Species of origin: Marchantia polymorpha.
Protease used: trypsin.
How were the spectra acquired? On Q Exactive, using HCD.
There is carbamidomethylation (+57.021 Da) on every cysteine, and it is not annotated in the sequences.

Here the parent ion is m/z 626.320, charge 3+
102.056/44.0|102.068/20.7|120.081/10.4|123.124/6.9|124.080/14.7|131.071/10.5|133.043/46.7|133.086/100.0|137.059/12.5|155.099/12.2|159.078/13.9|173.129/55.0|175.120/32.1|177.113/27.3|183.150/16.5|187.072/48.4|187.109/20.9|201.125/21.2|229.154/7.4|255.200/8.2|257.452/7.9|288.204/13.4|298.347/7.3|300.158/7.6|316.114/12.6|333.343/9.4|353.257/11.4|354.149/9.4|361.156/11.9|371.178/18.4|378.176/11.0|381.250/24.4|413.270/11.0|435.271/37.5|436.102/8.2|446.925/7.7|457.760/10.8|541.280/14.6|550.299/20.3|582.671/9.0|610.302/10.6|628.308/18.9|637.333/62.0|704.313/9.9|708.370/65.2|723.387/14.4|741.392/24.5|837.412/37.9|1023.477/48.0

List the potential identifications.
SICPIGLLGEEASDFIR, confident

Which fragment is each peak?
708.370 y6, 637.333 y5, 173.129 a2, 187.072 internal GE, 1023.477 y9, 133.043 C(cam) immonium, 102.056 E immonium, 837.412 y7, 435.271 y3, 175.120 y1, 741.392 b7, 381.250 internal PIGL, 201.125 b2, 550.299 y4, 628.308 b6, 371.178 internal ICP, 723.387 b7-18, 159.078 internal AS, 288.204 y2, 316.114 internal GEE, 361.156 b3, 610.302 b6-18, 120.081 F immonium, 300.158 internal LGE

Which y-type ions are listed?
y1, y2, y3, y4, y5, y6, y7 and y9.